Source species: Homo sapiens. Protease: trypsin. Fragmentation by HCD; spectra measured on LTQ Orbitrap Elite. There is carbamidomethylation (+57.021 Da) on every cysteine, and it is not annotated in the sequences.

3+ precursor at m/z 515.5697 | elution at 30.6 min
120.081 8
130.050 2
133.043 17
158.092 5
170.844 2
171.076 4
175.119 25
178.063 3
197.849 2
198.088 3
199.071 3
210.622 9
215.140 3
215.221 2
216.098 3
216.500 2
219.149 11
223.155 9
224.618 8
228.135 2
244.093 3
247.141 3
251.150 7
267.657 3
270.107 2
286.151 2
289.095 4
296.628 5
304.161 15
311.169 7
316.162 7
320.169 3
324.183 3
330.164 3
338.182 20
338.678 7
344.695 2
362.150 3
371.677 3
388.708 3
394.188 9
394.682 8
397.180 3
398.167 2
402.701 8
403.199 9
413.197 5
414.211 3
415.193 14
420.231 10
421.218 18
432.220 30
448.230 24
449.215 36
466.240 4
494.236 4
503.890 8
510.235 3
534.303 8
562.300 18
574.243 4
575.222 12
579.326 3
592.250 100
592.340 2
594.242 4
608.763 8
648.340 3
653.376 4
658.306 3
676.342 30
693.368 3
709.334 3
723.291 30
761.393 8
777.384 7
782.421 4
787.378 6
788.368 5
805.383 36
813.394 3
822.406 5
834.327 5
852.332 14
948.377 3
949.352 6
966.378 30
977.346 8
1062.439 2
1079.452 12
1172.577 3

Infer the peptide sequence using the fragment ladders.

Neutral mass 1543.687 Da (precursor m/z 515.5697, 3+).

y ions, from the C-terminus, starting at water plus a proton (19.018):
y1 175.119: +156.101 = R
y2 304.161: +129.042 = E
y3 432.220: +128.059 = Q
y4 592.250: +160.030 = C(+57.02)
y5 723.291: +131.041 = M
y6 852.332: +129.041 = E
y7 966.378: +114.046 = N
y8 1079.452: +113.074 = L/I
Final y -> MH+: 465.24 = an unread stretch

With a proton (1.007) as the starting point, the b ladder from the N-terminus reads:
b2 216.098: +215.091 = possibly N + T, or Q + S (order not shown)
b4 466.240: +250.142 = possibly H + L/I (order not shown)
b5 579.326: +113.086 = L/I
b6 693.368: +114.042 = N
b7 822.406: +129.038 = E

Reading, N- to C-terminus: {215.091}{250.142}LNEMCQER (unresolved stretches are given as masses). Read L as L or I.

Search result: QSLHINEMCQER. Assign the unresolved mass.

Gap 215.091 -> QS (215.091)
Gap 250.142 -> LH (250.143)
Its calculated mass is 1543.687 Da, and the precursor gives 1543.687.

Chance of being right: 99%
Peak assignments: 133.043 Imm-C(cam) | 158.092 y1-NH3 | 175.119 y1 | 198.088 b2-H2O | 199.071 b2-NH3 | 216.098 b2 | 223.155 internal LH-CO | 224.618 b4-H2O^2+ | 228.135 internal IN | 244.093 internal NE | 251.150 internal LH | 286.151 y2-H2O | 289.095 internal CQ | 296.628 y4^2+ | 304.161 y2 | 311.169 b3-H2O | 338.182 b6-H2O^2+ | 338.678 b6-NH3^2+ | 362.150 y5^2+ | 402.701 b7-H2O^2+ | 403.199 b7-NH3^2+ | 414.211 y3-H2O | 415.193 y3-NH3 | 432.220 y3 | 448.230 b4-H2O | 449.215 b4-NH3 | 466.240 b4 | 494.236 internal HINE | 562.300 b5-NH3 | 574.243 y4-H2O | 575.222 y4-NH3 | 579.326 b5 | 592.250 y4 | 608.763 y9^2+ | 676.342 b6-NH3 | 693.368 b6 | 723.291 y5 | 805.383 b7-NH3 | 822.406 b7 | 834.327 y6-H2O | 852.332 y6 | 949.352 y7-NH3 | 966.378 y7 | 1062.439 y8-NH3 | 1079.452 y8